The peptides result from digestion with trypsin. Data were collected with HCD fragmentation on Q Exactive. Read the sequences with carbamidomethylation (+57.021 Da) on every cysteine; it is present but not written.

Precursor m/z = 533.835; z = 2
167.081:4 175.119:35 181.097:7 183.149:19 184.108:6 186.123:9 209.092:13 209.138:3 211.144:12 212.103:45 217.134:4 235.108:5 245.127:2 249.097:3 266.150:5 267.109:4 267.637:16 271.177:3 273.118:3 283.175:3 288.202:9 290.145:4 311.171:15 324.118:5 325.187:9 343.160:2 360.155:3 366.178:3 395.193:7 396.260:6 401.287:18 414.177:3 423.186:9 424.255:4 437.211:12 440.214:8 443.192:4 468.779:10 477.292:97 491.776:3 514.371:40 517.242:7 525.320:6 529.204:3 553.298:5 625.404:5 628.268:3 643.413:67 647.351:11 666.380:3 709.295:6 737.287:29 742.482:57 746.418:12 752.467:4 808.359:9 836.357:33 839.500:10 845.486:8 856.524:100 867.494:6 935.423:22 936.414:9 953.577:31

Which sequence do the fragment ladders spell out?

From precursor m/z 533.835 and charge 2+, the neutral mass comes to 1065.655 Da.

From a start of water plus a proton (19.018), the y ions read from the C-terminal end:
y1 175.119: +156.101 = R
y2 288.202: +113.083 = L/I
y3 401.287: +113.085 = L/I
y4 514.371: +113.084 = L/I
y5 643.413: +129.042 = E
y6 742.482: +99.069 = V
y7 856.524: +114.042 = N
y8 953.577: +97.053 = P
Last y ion to whole peptide (MH+): 113.09 = L/I

b ladder as read from the N-terminus, with a proton (1.007) as the base:
b2 211.144: +210.137 = possibly L/I + P
b3 325.187: +114.043 = N
b4 424.255: +99.068 = V
b5 553.298: +129.043 = E
b6 666.380: +113.082 = L/I
Gap from the last b ion to MH+ - H2O: 382.27 = residues not identified by this step

The matched peptide reads LPNVEILLR and has a calculated mass of 1065.655 Da. The steps do not tell L from I, so the letters chosen there are not shown by the ladders.

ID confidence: high, 99%
Annotated peaks:
175.119  y1
288.202  y2
401.287  y3
514.371  y4
643.413  y5
742.482  y6
856.524  y7
953.577  y8
477.292  y8++
211.144  b2
325.187  b3
424.255  b4
553.298  b5
666.380  b6
271.177  y2-NH3
625.404  y5-H2O
839.500  y7-NH3
468.779  y8-NH3++
183.149  a2
396.260  a4
525.320  precursor-NH3++
184.108  int(PN-CO)
212.103  int(PN)
311.171  int(PNV)
343.160  int(NVE)
440.214  int(PNVE)